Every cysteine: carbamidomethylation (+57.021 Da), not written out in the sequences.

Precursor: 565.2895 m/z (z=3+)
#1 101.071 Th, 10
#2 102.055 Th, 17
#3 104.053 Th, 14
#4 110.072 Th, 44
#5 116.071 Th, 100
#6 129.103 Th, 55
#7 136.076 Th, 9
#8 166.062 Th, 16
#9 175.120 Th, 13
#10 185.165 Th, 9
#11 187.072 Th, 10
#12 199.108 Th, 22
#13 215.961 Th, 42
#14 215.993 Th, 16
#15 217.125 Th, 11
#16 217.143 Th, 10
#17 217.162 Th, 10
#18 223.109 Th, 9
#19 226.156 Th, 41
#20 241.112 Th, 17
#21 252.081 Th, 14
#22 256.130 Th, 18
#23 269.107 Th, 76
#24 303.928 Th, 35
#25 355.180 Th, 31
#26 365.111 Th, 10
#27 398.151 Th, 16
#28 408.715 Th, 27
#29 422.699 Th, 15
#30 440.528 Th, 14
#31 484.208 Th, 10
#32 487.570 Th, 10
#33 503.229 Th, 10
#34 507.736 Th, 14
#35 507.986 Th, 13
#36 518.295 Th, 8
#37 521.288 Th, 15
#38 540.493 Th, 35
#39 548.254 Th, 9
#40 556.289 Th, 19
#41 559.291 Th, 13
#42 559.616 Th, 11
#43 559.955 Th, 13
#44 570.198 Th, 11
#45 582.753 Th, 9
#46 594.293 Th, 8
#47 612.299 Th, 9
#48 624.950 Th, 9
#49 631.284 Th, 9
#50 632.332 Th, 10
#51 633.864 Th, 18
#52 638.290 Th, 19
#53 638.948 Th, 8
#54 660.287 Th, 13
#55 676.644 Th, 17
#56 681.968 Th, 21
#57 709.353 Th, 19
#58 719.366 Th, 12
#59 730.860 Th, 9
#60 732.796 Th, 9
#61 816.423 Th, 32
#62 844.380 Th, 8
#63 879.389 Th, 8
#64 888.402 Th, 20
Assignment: (-17.03)-QDSNPKPKPSNEITR
Posterior probability: 90%
Modifications: cyclisation to pyroglutamate on the N-terminus
Monoisotopic mass: 1692.8431 Da
Mass error: +2.1 ppm
Cleavages seen: 7 of 14
From protein: Cordon-bleu protein-like 1 (Cobll1, Q3UMF0)
Position in protein: 792-806
Taxon: Mus musculus
Observed mass: 1692.847 Da
Fragment ions:
- 101.071: imm. Q
- 102.055: imm. E
- 175.120: y1+
- 408.715: y7++
- 518.295: y4+
- 521.288: y9++
- 559.291: precursor-H2O+++
- 559.616: precursor-NH3+++
- 559.955: precursor-NH3+++ 13C
- 632.332: y5+
- 633.864: y11++
- 719.366: y6+
- 816.423: y7+

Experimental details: Sampled organism(s): Mus musculus. Conditions of this sample: genotype: wild type; health: healthy. Cleavage enzyme: trypsin. The peptide ions were fragmented by HCD; the mass spectrometer was Q Exactive HF-X.